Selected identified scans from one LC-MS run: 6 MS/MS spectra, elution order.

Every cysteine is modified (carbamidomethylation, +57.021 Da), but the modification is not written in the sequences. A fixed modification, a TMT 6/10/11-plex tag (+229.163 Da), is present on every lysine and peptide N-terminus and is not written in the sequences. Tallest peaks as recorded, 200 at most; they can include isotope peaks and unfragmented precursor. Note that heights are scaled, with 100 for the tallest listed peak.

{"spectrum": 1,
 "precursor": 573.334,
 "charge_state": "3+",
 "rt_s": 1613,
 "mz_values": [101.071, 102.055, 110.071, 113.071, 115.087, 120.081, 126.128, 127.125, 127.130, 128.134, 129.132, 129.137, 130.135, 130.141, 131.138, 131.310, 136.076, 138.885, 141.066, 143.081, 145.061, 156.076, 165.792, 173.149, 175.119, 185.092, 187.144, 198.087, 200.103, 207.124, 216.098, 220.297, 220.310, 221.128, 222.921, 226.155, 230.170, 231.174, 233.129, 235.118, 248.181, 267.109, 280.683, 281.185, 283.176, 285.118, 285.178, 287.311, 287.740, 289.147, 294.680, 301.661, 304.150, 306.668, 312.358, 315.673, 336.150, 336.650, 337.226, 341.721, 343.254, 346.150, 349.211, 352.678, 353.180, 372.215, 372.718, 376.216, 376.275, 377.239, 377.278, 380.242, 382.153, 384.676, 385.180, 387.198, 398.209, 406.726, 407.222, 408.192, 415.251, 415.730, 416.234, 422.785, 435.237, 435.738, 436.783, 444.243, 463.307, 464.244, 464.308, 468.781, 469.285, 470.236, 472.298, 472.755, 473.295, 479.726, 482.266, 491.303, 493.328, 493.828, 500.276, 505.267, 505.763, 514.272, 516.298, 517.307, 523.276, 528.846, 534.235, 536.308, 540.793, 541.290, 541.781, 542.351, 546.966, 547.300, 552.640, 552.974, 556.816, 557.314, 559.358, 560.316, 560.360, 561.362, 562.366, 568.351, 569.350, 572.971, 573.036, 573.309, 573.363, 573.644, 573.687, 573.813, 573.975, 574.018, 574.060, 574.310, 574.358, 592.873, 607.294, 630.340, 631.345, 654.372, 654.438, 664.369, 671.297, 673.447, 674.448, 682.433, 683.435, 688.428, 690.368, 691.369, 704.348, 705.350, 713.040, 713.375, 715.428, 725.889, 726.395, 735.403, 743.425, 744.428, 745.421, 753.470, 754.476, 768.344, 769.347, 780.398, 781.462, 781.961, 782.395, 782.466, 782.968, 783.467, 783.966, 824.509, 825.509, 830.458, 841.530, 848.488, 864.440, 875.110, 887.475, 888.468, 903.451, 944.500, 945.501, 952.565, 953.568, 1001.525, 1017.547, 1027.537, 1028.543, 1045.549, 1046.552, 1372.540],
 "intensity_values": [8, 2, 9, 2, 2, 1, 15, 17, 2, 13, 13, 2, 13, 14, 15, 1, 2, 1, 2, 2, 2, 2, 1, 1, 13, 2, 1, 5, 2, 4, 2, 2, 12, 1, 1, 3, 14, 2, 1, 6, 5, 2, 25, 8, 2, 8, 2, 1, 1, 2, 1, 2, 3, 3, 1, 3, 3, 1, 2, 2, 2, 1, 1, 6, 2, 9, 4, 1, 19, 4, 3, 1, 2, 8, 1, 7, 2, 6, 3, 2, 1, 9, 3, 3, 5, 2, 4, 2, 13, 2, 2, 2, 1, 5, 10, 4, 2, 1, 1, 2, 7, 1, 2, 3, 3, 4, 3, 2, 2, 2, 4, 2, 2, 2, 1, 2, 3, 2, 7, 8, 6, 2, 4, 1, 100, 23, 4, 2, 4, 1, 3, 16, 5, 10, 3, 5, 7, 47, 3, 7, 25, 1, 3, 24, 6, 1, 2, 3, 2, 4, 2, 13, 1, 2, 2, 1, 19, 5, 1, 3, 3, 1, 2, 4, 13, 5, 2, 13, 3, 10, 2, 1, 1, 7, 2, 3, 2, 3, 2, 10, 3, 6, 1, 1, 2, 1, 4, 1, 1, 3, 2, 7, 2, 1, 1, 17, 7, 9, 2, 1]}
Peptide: GAGTNLSGGTIPSK (99%)
Chemical formula: C68[13C]8H130N18[15N]2O24; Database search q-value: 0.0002
Fragment ions:
reporter: 126.13
reporter: 127.13
reporter: 127.13
reporter: 128.13
reporter: 129.13
reporter: 129.14
reporter: 130.14
reporter: 130.14
reporter: 131.14
internal GGT-H2O: 198.09
internal GGT: 216.10
tag ion: 230.17
tag ion iso1: 231.17
y3^2: 280.68
y3^2 iso1: 281.19
y4^2: 337.23
y1: 376.28
y1 iso1: 377.28
b3: 415.25
y2: 463.31
y2 iso1: 464.31
b4: 516.30
y3-H2O: 542.35
y3: 560.36
y3 iso1: 561.36
y3 iso2: 562.37
b5: 630.34
b5 iso1: 631.35
y4: 673.45
y4 iso1: 674.45
a6: 715.43
b6-NH3: 726.40
b6: 743.43
b6 iso1: 744.43
b7: 830.46
b8: 887.48
b9: 944.50
b9 iso1: 945.50
a10: 1017.55
b10-H2O: 1027.54
b10-H2O iso1: 1028.54
b10: 1045.55
b10 iso1: 1046.55

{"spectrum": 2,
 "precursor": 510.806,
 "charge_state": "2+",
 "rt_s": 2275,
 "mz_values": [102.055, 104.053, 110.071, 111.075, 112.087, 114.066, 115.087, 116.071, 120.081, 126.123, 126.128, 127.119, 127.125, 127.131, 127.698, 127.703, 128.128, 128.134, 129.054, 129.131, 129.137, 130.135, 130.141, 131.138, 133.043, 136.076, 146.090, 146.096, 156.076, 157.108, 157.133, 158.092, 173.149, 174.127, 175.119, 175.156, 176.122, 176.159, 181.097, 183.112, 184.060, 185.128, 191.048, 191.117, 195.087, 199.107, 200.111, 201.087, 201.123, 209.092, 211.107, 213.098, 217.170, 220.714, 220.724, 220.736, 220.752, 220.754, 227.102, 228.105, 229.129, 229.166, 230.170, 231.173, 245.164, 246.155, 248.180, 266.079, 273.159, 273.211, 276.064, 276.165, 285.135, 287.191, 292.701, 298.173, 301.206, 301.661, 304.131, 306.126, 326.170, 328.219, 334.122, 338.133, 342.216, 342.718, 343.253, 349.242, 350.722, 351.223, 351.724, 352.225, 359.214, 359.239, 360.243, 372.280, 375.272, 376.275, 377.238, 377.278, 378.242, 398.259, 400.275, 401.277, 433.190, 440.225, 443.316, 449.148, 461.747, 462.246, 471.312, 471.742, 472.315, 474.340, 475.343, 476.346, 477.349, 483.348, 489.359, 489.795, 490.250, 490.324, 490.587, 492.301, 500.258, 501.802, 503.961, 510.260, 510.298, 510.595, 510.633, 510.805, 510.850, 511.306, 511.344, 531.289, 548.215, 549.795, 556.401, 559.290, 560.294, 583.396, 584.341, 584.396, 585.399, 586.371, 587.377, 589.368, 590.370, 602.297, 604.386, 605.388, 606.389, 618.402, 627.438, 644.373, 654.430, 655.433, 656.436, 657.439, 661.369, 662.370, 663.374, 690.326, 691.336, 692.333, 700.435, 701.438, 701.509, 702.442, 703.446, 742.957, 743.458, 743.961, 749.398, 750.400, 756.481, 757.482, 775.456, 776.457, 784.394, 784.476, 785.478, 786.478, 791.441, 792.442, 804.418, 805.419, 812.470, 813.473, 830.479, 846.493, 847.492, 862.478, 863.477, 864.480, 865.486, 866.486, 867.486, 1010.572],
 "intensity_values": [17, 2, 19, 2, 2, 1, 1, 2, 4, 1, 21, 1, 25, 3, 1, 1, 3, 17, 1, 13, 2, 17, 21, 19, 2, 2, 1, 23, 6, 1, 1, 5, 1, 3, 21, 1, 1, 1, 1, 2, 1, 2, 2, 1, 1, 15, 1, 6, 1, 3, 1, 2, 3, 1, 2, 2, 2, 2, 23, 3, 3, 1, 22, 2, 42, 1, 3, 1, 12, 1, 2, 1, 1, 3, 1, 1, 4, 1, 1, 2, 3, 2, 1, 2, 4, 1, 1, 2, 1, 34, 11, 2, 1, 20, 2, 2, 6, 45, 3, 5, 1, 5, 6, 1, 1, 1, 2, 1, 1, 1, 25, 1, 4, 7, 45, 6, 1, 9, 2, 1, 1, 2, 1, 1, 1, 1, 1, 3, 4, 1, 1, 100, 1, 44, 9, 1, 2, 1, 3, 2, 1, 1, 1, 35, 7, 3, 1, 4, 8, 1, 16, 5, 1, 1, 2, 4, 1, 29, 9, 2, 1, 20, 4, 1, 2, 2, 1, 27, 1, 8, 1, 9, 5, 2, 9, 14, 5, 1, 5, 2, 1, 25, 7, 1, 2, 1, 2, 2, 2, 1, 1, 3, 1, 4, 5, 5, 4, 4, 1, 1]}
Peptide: FLGDLAR (90%)
Chemical formula: C44[13C]4H78N11[15N]O12; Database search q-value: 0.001
Fragment ions:
imm(R-NH3): 112.09
imm(F): 120.08
reporter: 126.12
reporter: 126.13
reporter: 127.12
reporter: 127.13
reporter: 127.13
reporter: 128.13
reporter: 128.13
reporter: 129.13
reporter: 129.14
reporter: 130.14
reporter: 130.14
reporter: 131.14
y1-H2O: 157.11
y1-NH3: 158.09
y1: 175.12
y1 iso1: 176.12
y2-NH3: 229.13
tag ion: 230.17
tag ion iso1: 231.17
y2: 246.16
y3-NH3: 342.22
a1: 349.24
y3: 359.24
y3 iso1: 360.24
b1: 377.24
b1 iso1: 378.24
b2: 490.32
precursor-H2O^2: 501.80
precursor^2: 510.81
precursor^2 iso1: 511.31
y5: 531.29
y6: 644.37
b4: 662.37
b4 iso1: 663.37
b5: 775.46
b5 iso1: 776.46
b6: 846.49
b6 iso1: 847.49

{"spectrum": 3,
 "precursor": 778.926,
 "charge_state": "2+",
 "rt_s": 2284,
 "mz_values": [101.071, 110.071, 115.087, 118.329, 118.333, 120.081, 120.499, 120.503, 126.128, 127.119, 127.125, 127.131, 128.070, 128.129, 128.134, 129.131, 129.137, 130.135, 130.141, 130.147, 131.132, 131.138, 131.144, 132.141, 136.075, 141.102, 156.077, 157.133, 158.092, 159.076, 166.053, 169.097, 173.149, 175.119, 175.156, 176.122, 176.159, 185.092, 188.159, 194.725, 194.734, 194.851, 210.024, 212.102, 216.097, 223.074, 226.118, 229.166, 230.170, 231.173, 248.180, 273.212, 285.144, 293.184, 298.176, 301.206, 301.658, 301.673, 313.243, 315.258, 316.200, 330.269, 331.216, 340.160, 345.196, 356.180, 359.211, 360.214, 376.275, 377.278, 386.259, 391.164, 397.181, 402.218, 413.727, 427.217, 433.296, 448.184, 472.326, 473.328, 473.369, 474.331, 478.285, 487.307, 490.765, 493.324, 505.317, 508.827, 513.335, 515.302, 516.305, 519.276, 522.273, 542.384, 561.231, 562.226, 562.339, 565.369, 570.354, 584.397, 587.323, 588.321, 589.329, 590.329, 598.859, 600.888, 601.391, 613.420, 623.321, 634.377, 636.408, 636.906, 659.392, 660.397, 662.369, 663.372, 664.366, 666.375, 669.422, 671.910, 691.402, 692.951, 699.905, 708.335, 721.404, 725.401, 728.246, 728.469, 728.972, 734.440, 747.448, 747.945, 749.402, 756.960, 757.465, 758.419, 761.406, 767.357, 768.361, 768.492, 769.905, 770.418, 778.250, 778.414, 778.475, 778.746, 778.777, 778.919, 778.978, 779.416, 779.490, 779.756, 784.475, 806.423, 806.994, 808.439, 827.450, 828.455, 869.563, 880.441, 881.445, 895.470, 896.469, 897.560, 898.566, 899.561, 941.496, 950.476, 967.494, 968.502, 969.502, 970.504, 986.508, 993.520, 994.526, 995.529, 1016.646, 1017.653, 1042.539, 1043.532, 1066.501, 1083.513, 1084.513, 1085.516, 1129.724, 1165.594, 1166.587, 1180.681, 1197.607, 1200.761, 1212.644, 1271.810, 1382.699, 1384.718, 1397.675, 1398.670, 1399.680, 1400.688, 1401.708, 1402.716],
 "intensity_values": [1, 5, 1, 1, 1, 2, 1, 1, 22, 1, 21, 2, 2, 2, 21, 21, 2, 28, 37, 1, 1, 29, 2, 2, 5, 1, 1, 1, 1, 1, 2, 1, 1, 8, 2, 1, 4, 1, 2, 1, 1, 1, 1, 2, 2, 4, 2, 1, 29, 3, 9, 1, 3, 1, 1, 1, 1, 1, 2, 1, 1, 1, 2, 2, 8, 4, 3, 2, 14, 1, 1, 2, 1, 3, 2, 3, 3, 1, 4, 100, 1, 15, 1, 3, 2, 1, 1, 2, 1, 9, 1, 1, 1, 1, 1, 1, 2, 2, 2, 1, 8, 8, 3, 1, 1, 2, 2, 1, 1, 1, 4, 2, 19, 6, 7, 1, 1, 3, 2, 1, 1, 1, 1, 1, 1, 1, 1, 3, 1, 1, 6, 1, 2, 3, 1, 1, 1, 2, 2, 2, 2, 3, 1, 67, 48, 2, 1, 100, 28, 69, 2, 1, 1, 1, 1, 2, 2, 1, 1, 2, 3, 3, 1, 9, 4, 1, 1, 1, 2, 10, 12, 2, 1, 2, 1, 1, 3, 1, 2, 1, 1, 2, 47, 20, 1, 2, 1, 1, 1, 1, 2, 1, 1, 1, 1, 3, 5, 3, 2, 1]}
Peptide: DGLFSGYDPK (99%)
Chemical formula: C66[13C]8H111N13[15N]2O21; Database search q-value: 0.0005
Fragment ions:
imm(F): 120.08
reporter: 126.13
reporter: 127.12
reporter: 127.13
reporter: 127.13
reporter: 128.13
reporter: 128.13
reporter: 129.13
reporter: 129.14
reporter: 130.14
reporter: 130.14
reporter: 130.15
reporter: 131.13
reporter: 131.14
reporter: 131.14
reporter iso1: 132.14
imm(Y): 136.08
tag ion: 230.17
tag ion iso1: 231.17
b1: 345.20
y1: 376.28
y1 iso1: 377.28
b2: 402.22
y2: 473.33
y2 iso1: 474.33
a3: 487.31
b3: 515.30
b3 iso1: 516.31
a4: 634.38
b4: 662.37
b4 iso1: 663.37
a5: 721.40
b5: 749.40
precursor^2: 778.92
precursor^2 iso1: 779.42
b6: 806.42
y5: 808.44
y6: 895.47
y6 iso1: 896.47
y7: 1042.54
b8-H2O: 1066.50
b8: 1084.51
b8 iso1: 1085.52
y9: 1212.64

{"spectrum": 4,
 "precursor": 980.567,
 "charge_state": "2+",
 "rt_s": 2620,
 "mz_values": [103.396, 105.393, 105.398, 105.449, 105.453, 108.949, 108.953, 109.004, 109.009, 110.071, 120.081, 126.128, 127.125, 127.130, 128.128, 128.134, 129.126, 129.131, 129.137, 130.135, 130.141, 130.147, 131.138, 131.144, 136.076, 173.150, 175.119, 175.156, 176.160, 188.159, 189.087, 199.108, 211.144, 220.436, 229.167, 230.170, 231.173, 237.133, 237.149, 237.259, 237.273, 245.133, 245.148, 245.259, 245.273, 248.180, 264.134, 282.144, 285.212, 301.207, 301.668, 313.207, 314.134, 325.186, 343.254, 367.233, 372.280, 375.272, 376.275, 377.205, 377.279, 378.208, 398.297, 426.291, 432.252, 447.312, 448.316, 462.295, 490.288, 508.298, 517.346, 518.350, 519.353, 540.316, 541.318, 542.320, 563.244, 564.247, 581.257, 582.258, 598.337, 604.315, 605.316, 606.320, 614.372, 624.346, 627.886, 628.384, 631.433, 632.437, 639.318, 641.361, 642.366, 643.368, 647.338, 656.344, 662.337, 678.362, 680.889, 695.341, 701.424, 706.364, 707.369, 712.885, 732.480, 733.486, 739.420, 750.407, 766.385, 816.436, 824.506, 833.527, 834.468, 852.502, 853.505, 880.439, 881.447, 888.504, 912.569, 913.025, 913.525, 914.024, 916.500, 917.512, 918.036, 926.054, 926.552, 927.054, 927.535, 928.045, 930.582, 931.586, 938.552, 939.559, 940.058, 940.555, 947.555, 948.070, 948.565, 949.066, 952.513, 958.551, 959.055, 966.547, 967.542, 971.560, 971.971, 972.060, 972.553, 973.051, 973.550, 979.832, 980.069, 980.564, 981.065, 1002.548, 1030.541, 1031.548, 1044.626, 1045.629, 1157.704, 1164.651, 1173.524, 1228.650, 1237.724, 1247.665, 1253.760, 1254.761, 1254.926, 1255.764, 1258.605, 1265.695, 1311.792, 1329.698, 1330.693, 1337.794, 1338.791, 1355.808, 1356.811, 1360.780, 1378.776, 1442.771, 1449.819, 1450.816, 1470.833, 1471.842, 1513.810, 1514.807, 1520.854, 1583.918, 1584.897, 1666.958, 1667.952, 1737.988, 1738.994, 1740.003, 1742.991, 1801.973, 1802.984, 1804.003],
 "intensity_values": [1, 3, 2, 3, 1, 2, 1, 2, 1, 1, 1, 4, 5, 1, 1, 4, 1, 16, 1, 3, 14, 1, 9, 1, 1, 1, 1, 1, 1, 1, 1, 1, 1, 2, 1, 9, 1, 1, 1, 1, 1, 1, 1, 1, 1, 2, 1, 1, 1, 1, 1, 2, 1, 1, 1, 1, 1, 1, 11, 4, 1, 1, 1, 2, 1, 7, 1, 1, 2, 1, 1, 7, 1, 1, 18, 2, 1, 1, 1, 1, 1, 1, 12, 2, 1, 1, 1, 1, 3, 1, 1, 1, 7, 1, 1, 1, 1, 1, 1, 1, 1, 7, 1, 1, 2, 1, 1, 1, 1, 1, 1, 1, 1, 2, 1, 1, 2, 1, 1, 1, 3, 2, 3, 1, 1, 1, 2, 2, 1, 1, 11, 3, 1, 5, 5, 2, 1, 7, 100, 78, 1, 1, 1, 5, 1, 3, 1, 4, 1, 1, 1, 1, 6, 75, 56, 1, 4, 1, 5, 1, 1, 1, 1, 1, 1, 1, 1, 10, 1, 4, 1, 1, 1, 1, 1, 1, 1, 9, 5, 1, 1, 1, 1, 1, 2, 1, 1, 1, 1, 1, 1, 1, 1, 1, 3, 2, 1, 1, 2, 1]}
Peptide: M[Oxidation]LDTPINPTTLAAK (99%)
Chemical formula: C81[13C]8H152N18[15N]2O26S; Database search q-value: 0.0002
Fragment ions:
reporter: 126.13
reporter: 127.13
reporter: 127.13
reporter: 128.13
reporter: 128.13
reporter: 129.13
reporter: 129.13
reporter: 129.14
reporter: 130.14
reporter: 130.14
reporter: 130.15
reporter: 131.14
reporter: 131.14
tag ion: 230.17
tag ion iso1: 231.17
internal DTP: 314.13
internal PIN: 325.19
y1: 376.28
b1: 377.21
y1 iso1: 377.28
b1 iso1: 378.21
b2-CH4SO: 426.29
y2: 447.31
y2 iso1: 448.32
a2: 462.30
b2: 490.29
y3: 518.35
y3 iso1: 519.35
b3-CH4SO: 541.32
b3-CH4SO iso1: 542.32
b3: 605.32
b3 iso1: 606.32
y10^2: 627.89
y10^2 iso1: 628.38
y4: 631.43
y4 iso1: 632.44
b4-CH4SO: 642.37
b4-CH4SO iso1: 643.37
b4: 706.36
b4 iso1: 707.37
y5: 732.48
y5 iso1: 733.49
b5-CH4SO: 739.42
y6: 833.53
b6-CH4SO: 852.50
b6-CH4SO iso1: 853.51
a6: 888.50
y7-H2O: 912.57
b6: 916.50
b6 iso1: 917.51
y7: 930.58
y7 iso1: 931.59
precursor-CH4SO^2: 948.57
precursor-CH4SO^2 iso1: 949.07
b7-CH4SO: 966.55
precursor-H2O^2: 971.56
precursor-H2O^2 iso1: 972.06
precursor-H2O^2 iso2: 972.55
precursor-H2O^2 iso3: 973.05
precursor^2: 980.56
precursor^2 iso1: 981.07
a7: 1002.55
b7: 1030.54
b7 iso1: 1031.55
y8: 1044.63
y8 iso1: 1045.63
y9: 1157.70
b9-CH4SO: 1164.65
b9: 1228.65
y10-NH3: 1237.72
y10: 1254.76
y10 iso1: 1255.76
b10-CH4SO: 1265.70
b10: 1329.70
b10 iso1: 1330.69
y11-H2O: 1337.79
y11-NH3: 1338.79
y11: 1355.81
y11 iso1: 1356.81
b11-CH4SO: 1378.78
b11: 1442.77
b12-CH4SO: 1449.82
b12-CH4SO iso1: 1450.82
y12: 1470.83
y12 iso1: 1471.84
b12: 1513.81
b12 iso1: 1514.81
b13-CH4SO: 1520.85
y13: 1583.92

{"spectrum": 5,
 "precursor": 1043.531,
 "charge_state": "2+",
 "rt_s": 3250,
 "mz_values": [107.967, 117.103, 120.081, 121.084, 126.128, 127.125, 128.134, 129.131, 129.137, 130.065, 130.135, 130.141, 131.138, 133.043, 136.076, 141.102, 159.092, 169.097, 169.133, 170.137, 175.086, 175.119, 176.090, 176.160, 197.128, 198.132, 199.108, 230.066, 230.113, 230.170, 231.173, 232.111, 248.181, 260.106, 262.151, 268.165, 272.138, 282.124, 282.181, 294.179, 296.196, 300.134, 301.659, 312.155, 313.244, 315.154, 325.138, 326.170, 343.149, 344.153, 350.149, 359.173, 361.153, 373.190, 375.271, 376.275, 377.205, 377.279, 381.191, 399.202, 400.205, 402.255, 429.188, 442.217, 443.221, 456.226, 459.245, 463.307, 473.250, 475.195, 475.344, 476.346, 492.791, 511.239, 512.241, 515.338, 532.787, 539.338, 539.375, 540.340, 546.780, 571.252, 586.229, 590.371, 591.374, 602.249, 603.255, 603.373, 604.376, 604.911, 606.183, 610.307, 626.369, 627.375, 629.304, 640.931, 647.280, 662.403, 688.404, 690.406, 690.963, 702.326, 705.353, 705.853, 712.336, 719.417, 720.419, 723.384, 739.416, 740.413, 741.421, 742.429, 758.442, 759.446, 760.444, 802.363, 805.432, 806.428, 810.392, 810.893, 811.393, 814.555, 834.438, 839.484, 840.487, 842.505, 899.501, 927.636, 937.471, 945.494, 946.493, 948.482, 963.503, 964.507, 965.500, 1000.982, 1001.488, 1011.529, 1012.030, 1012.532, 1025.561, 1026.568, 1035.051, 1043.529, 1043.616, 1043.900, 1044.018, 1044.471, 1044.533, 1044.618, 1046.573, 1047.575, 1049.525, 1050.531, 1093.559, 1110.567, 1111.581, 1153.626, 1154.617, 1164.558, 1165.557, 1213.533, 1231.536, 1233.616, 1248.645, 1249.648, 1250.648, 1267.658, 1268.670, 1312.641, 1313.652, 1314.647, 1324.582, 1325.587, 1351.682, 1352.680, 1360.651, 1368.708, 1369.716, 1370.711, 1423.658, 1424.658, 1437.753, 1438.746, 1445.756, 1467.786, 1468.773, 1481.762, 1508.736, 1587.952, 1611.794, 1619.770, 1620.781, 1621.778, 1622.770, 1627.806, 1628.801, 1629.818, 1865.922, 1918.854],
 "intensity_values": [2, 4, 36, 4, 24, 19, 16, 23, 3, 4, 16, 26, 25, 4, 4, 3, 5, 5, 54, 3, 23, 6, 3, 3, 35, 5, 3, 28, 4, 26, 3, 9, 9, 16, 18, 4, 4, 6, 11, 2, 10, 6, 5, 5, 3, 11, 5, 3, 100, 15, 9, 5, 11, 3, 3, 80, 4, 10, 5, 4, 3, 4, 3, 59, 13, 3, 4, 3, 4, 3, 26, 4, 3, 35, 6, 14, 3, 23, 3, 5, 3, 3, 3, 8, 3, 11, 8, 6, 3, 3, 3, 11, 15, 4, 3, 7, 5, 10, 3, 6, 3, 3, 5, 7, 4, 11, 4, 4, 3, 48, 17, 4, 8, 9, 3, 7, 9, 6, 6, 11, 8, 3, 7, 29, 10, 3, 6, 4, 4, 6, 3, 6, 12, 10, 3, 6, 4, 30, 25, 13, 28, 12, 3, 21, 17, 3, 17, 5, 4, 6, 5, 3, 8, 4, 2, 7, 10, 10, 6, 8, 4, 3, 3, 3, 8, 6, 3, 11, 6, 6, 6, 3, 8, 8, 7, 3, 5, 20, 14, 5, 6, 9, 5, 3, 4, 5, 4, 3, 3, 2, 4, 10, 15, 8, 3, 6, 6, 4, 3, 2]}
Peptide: TALFPM[Oxidation]QDVFGLGSDSR (90%)
Chemical formula: C89[13C]4H145N22[15N]O29S; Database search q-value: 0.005
Fragment ions:
imm(F): 120.08
imm(F) iso1: 121.08
reporter: 126.13
reporter: 127.13
reporter: 128.13
reporter: 129.13
reporter: 129.14
reporter: 130.14
reporter: 130.14
reporter: 131.14
y1: 175.12
tag ion: 230.17
tag ion iso1: 231.17
y2: 262.15
b2: 402.26
b3: 515.34
b4: 662.40
y9: 937.47
precursor-CH4SO^2: 1011.53
precursor-CH4SO^2 iso1: 1012.03
precursor-CH4SO^2 iso2: 1012.53
precursor^2: 1043.53
b9: 1248.65
b9 iso1: 1249.65
b9 iso2: 1250.65
y13-CH4SO: 1360.65
y13: 1424.66

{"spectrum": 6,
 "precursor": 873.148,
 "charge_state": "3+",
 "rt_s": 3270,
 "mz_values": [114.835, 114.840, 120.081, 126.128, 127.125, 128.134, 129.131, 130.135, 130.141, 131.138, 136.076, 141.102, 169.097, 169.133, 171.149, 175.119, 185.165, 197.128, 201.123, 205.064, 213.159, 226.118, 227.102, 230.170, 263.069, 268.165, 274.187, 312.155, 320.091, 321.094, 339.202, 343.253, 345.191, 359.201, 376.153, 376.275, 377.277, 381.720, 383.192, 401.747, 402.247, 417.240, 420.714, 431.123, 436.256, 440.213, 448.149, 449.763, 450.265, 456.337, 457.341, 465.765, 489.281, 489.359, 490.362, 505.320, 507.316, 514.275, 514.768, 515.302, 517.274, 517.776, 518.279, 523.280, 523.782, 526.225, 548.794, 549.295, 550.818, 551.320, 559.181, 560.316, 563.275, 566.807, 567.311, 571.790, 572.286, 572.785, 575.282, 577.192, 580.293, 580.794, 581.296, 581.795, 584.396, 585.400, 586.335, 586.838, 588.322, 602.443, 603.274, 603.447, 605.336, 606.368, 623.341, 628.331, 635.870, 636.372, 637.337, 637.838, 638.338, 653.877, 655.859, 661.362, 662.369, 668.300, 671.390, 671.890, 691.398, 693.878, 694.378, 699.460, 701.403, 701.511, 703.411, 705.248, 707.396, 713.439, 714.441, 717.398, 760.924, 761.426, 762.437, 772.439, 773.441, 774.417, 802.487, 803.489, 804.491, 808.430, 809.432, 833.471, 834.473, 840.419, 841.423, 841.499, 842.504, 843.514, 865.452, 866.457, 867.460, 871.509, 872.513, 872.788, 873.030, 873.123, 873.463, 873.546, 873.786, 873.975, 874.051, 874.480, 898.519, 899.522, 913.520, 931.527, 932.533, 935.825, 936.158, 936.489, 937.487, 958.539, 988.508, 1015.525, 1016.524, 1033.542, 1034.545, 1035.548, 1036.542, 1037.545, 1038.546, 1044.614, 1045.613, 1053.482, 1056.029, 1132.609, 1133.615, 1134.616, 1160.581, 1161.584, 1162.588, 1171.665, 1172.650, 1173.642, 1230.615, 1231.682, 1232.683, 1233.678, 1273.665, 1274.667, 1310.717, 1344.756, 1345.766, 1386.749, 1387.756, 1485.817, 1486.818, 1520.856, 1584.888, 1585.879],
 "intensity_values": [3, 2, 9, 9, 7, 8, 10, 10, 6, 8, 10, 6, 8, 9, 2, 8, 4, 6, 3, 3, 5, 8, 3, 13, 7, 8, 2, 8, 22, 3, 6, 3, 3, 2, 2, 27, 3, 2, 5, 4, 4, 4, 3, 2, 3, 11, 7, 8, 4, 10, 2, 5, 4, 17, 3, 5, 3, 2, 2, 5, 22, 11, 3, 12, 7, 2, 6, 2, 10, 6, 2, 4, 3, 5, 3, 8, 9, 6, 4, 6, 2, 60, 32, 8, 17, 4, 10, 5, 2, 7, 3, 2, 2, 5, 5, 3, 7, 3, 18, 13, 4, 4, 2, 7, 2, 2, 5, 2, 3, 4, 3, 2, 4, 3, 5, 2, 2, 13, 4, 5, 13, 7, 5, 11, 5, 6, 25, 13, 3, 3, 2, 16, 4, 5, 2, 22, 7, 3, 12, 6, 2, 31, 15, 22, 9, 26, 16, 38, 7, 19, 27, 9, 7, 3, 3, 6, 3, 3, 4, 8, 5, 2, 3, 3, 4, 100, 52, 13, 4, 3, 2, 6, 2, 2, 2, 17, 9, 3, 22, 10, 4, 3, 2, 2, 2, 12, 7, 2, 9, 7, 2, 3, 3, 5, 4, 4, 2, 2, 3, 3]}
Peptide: LLQEQGM[Oxidation]DLLVVPAGFTASQVR (99%)
Chemical formula: C113[13C]4H194N29[15N]O35S; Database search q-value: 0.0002
Fragment ions:
imm(F): 120.08
reporter: 126.13
reporter: 127.13
reporter: 128.13
reporter: 129.13
reporter: 130.14
reporter: 130.14
reporter: 131.14
y1: 175.12
internal PAG: 226.12
tag ion: 230.17
internal VPA: 268.17
y2: 274.19
internal GM[Oxidation]D: 320.09
internal GM[Oxidation]D iso1: 321.09
b1: 343.25
internal M[Oxidation]DL: 376.15
y3: 402.25
internal QGM[Oxidation]D: 448.15
b2: 456.34
b2 iso1: 457.34
y4: 489.28
y10^2: 517.27
y10^2 iso1: 517.78
y10^2 iso2: 518.28
y5: 560.32
y11^2: 566.81
y11^2 iso1: 567.31
b3: 584.40
b3 iso1: 585.40
y6: 661.36
y6 iso1: 662.37
b4: 713.44
b4 iso1: 714.44
y7: 808.43
y7 iso1: 809.43
b5: 841.50
b5 iso1: 842.50
y8: 865.45
y8 iso1: 866.46
y8 iso2: 867.46
b6: 898.52
b6 iso1: 899.52
y9: 936.49
y9 iso1: 937.49
y10-H2O: 1015.53
y10-NH3: 1016.52
y10: 1033.54
y10 iso1: 1034.55
y10 iso2: 1035.55
y11: 1132.61
y11 iso1: 1133.62
y11 iso2: 1134.62
b8: 1160.58
b8 iso1: 1161.58
b8 iso2: 1162.59
y12: 1231.68
y12 iso1: 1232.68
y12 iso2: 1233.68
b9: 1273.67
b9 iso1: 1274.67
y13: 1344.76
y13 iso1: 1345.77
b10: 1386.75
b10 iso1: 1387.76
b11: 1485.82
b11 iso1: 1486.82
b12: 1584.89
b12 iso1: 1585.88
Looks chimeric with: TAALLSGDVDFIM[Oxidation]PVPPQDLDR/3 at m/z 872.46, with b5 699.46, y7 840.42, b7 843.51, b8 958.54, y9 1036.54

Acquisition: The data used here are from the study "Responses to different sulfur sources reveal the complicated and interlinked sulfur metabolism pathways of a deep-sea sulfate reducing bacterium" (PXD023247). The sample was prepared from Oceanidesulfovibrio marinus. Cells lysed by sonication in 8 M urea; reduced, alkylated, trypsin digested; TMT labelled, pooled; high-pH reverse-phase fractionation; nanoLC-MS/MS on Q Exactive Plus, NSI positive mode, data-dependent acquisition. Experimental condition: run type: fraction series; strain: CS1; material: cells. Proteins were cut into peptides with trypsin. The instrument was Q Exactive Plus, and the fragmentation method was HCD.